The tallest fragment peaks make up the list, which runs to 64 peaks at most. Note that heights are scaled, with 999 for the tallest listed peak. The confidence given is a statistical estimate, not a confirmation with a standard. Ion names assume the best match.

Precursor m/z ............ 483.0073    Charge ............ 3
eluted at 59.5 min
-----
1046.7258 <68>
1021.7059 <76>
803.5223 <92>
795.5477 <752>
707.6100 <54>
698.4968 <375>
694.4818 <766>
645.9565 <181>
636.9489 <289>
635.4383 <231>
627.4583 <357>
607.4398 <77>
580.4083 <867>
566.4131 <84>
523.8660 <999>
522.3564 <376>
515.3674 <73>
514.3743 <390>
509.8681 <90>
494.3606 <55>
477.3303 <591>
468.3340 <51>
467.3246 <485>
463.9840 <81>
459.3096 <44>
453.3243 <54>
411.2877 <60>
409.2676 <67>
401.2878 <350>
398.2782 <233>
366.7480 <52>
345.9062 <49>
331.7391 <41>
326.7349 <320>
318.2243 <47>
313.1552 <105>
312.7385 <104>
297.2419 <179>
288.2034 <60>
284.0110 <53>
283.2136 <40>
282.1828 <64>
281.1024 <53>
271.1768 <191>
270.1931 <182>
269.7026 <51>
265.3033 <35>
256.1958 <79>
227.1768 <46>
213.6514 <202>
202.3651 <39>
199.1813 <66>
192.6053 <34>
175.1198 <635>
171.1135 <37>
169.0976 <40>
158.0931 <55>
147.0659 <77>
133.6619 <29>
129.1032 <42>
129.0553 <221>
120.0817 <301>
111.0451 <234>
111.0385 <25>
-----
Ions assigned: 523.87 b9++, 580.41 b10++, 795.55 y7, 175.12 y1, 477.33 precursor-NH3+++, 467.32 b8++, 514.37 y4, 522.36 b4-NH3, 698.50 y6, 627.46 y5, 401.29 y3, 326.73 b5++, 636.95 b11++, 398.28 y7++, 635.44 b5-NH3, 213.65 b3++, 271.18 y2-NH3, 270.19 b2, 645.96 y11++, 803.52 b7-NH3, 1046.73 b9, 409.27 b3-NH3, 199.18 LL-CO internal, 282.18 LPA internal, 288.20 y2, 158.09 y1-NH3, 366.75 b6-NH3++, 318.22 b5-NH3++, 227.18 LL internal, 169.10 PA internal
Peptide call: RLRLLPALLILR
Estimated confidence: 0.99
Modified residues: none
Molecular formula: C68H127N21O13
Calculated mass: 1445.9922 Da
Mass error: +5.4 ppm
Intensity explained: 72%
From protein: GTP-binding protein Di-Ras3 (DIRAS3, O95661)
Neutral mass: 1446.000 Da
Residues the ladder does not order: none

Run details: The sample was taken from Homo sapiens. Enzyme: trypsin. The technique used to fragment the peptides was HCD.